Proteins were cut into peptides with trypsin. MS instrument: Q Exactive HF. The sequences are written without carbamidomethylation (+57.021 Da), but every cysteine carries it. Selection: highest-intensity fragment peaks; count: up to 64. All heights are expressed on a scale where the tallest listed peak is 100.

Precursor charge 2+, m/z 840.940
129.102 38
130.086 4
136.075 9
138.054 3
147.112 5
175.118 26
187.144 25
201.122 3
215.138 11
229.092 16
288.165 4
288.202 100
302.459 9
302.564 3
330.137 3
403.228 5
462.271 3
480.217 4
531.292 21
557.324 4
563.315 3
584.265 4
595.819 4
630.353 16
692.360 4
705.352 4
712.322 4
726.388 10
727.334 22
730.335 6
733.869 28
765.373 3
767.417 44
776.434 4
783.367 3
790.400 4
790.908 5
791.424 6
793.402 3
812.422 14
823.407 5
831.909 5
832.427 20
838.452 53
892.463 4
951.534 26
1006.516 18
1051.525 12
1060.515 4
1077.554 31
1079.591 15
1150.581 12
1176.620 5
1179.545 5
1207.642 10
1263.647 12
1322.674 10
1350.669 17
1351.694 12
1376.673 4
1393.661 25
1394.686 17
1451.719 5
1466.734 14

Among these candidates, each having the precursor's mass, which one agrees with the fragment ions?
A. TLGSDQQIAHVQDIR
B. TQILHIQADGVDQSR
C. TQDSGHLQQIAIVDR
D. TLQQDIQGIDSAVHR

Which one? A, TLGSDQQIAHVQDIR. The b and y ion matches total 19 for A, 5 for B, 3 for C and 5 for D.

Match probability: 0.99
Peak assignments:
mz,ion
175.12,y1+ +R
288.20,y2+ +I
403.23,y3+ +D
531.29,y4+ +Q
630.35,y5+ +V
767.42,y6+ +H
838.45,y7+ +A
951.53,y8+ +I
1079.59,y9+ +Q
1207.64,y10+ +Q
1322.67,y11+ +D
705.35,y12++ +S
1466.73,y13+ +G
733.87,y13++
215.14,b2+ +TL
730.34,b7+
1051.53,b10+ +IAH
1150.58,b11+ +V
1393.66,b13+ +QD
595.82,y10-NH3++
584.27,b6-H2O+
712.32,b7-H2O+
187.14,a2+
832.43,parent-NH3++
480.22,internal-HVQD